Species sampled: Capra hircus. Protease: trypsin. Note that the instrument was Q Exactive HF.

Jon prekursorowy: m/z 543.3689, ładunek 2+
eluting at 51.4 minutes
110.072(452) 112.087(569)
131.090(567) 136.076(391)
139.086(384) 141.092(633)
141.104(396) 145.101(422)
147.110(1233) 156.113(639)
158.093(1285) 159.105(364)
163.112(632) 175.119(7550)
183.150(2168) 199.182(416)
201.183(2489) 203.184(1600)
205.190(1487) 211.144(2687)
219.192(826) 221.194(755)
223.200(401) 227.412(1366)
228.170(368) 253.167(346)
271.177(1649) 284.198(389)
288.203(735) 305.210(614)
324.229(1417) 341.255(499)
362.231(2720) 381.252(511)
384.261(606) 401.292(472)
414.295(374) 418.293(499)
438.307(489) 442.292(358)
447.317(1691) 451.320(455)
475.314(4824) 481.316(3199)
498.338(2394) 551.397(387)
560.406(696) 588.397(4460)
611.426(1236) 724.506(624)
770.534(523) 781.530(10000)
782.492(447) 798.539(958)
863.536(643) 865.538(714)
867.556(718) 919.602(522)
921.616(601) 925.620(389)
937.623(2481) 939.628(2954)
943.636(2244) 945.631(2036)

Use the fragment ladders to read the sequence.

Converting the precursor at m/z 543.3689 (2+) to neutral mass gives 1084.723 Da.

With water plus a proton (19.018) as the starting point, the y ladder from the C-terminus reads:
y1 175.119: +156.101 = R
y2 288.203: +113.084 = L/I
y3 401.292: +113.089 = L/I
y4 498.338: +97.046 = P
y5 611.426: +113.088 = L/I
y6 724.506: +113.080 = L/I
Between the last y ion and the whole peptide (MH+): 361.22 = G with the terminal +304.21

b ladder, read from the N-terminal end, beginning with a proton (1.007):
b1 362.231: +361.224 = G with the terminal +304.21
b2 475.314: +113.083 = L/I
b3 588.397: +113.083 = L/I
b5 798.539: +210.142 = a gap that may be L/I + P (this step gives no order)
Difference between MH+ less water and the last b ion: 269.18 = a gap that may be L/I + R (this step gives no order)

The spectrum is assigned to (+304.21)-GLLPLLR, calculated mass 1084.728 Da. The mass differences alone cannot distinguish L from I.

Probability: 99%
Explained peaks: 112.09 -> R-NH3 immonium, 158.09 -> y_1-NH3, 175.12 -> y_1, 183.15 -> int. LP-CO, 211.14 -> int. LP, 271.18 -> y_2-NH3, 288.20 -> y_2, 305.21 -> intact tag, 324.23 -> int. LLP, 362.23 -> b_1, 384.26 -> y_3-NH3, 401.29 -> y_3, 447.32 -> a_2, 475.31 -> b_2, 481.32 -> y_4-NH3, 498.34 -> y_4, 560.41 -> a_3, 588.40 -> b_3, 611.43 -> y_5, 724.51 -> y_6, 798.54 -> b_5